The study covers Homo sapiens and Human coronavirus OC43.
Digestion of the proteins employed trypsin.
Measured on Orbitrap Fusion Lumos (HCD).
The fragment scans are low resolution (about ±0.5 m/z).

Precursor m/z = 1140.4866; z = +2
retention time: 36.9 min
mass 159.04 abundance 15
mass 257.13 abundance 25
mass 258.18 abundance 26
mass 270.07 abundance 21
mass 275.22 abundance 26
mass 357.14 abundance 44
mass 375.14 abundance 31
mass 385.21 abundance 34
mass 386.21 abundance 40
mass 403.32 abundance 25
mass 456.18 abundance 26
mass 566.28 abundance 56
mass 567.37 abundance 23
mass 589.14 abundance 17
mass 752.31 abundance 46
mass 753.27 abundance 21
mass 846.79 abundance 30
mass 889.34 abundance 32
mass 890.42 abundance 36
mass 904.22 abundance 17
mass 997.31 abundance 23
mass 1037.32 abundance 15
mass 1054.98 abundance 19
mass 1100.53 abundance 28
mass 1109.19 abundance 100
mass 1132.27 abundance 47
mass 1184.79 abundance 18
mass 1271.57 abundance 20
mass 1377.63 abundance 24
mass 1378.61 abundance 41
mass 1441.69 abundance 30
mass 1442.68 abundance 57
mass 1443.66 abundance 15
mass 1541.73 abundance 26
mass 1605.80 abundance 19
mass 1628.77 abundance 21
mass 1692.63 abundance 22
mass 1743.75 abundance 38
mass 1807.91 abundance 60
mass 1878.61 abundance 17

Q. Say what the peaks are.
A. y(2)-H2O (257.13), y(2)-NH3 (258.18), b(3)-H2O (270.07), y(2) (275.22), b(4)-H2O (357.14), b(4) (375.14), y(3)-H2O (385.21), y(3)-NH3 (386.21), y(3) (403.32), b(5)-H2O (456.18), y(4) (566.28), y(4) 13C (567.37), b(6) (589.14), y(5) (752.31), y(5) 13C (753.27), y(13) 2+ (846.79), y(6) (889.34), y(14) 2+ (904.22), y(16) 2+ (997.31), precursor-NH3 2+ (1132.27), y(11) (1441.69)

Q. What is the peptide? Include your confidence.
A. ASESVDSYGNSFM(+15.99)HWYQQK (very high)

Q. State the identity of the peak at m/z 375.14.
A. You are looking at b(4) at m/z 375.14, which corresponds to the first 4 residues (ASES), charge 1+.

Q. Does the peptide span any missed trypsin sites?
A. No.

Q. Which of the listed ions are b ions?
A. b4 and b6.